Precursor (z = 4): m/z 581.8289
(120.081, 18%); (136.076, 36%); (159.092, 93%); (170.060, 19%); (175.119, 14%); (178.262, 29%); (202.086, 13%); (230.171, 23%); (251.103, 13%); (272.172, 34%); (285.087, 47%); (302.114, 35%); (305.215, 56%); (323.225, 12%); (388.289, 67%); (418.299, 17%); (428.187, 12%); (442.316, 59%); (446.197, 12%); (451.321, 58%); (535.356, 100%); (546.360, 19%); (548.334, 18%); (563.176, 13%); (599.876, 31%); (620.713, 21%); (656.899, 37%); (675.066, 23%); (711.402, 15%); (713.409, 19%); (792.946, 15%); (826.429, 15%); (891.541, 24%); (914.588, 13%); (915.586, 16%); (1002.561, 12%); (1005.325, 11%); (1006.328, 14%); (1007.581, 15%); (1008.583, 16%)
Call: WDYDK(tmtpro)NEWK(tmtpro)K(tmtpro)
Est. probability: 99%
Could also be: n/a
Mods: a TMTpro tag on K5, a TMTpro tag on K9 and a TMTpro tag on K10; Elemental formula: C90[13C]21H165N19[15N]6O28; Monoisotopic mass: 2323.2783 Da; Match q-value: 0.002; Neutral mass: 2323.286 Da; Residues the ladder does not order: D4-K5
Annotation: 136.076 immonium Y; 159.092 immonium W; 302.114 b2; 305.215 whole tag; 442.316 y2^2; 451.321 y1; 535.356 y3^2; 548.334 internal DK(tmtpro); 599.876 y4^2; 620.713 y7^3; 656.899 y5^2; 675.066 y8^3; 711.402 internal YDK(tmtpro); 713.409 y9^3; 826.429 internal DYDK(tmtpro)

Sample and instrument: Sample source (organism): Mus musculus. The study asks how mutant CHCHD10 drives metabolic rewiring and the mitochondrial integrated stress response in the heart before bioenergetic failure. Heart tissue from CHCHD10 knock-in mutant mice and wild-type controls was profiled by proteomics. Recorded for this sample: material: heart. Proteins were cut into peptides with trypsin. Setup: Orbitrap Fusion Lumos, HCD.